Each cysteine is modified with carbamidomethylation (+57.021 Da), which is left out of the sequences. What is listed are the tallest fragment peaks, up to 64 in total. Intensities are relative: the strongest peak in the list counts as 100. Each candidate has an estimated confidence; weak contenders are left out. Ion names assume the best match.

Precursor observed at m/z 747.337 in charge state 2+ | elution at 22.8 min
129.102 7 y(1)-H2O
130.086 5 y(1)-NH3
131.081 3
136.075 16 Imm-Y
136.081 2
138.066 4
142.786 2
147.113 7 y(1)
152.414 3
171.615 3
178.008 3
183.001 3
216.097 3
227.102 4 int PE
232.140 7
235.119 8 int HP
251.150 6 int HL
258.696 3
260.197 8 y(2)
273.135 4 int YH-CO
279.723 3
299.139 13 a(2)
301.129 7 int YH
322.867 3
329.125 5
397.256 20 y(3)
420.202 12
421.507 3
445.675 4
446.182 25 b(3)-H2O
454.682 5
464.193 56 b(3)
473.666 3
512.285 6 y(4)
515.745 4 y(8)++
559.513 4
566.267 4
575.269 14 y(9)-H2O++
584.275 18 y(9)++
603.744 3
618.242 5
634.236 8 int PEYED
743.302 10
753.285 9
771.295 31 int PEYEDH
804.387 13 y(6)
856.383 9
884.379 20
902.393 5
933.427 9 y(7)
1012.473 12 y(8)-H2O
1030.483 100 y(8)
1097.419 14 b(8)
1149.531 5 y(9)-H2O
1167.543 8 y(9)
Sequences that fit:
1. YYHPEYEDHLK | 0.99
Mods: none | Elemental formula: C70H92N16O21 | Calculated mass: 1492.6623 Da | Intensity explained: 75% | Backbone bonds with an ion: 8 of 10 | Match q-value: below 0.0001 | Measured neutral mass: 1492.659 Da | Stretches of unproven order: Y6-E7

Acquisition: Origin (species): Flavobacterium johnsoniae UW101. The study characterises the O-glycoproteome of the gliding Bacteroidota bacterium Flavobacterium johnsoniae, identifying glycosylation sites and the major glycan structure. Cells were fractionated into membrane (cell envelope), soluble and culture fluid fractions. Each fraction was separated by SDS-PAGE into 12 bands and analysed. The sample: strain: UW101; extract: SDS-PAGE gel bands, trypsin digest. The digesting enzyme was trypsin. Run on Orbitrap Fusion Lumos.